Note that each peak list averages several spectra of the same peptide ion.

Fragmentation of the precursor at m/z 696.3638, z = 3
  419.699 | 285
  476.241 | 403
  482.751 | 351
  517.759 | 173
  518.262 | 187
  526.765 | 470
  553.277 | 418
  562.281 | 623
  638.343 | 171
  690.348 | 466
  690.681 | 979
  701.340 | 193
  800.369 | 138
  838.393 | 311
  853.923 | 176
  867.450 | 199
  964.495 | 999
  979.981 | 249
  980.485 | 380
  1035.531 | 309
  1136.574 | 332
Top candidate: KDEINTHLTAPTQSGLFSK - 99%
Modifications: none; Elemental formula: C91H147N25O31; Calculated monoisotopic mass: 2086.0695 Da; Bond coverage: 9 of 18
Annotation: {"419.699": "b7++", "476.241": "b8++", "482.751": "y9++", "517.759": "b9-H2O++", "518.262": "y10++", "526.765": "b9++", "553.277": "b10-H2O++", "562.281": "b10++", "638.343": "y6+", "690.348": "precursor-H2O+++", "690.681": "precursor-NH3+++", "701.340": "b6+", "838.393": "b7+", "853.923": "b16++", "867.450": "y8+", "964.495": "y9+", "979.981": "y18++", "980.485": "y18++ isotope", "1035.531": "y10+", "1136.574": "y11+"}

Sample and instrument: Sample species: Zea mays. The method of fragmentation was CID.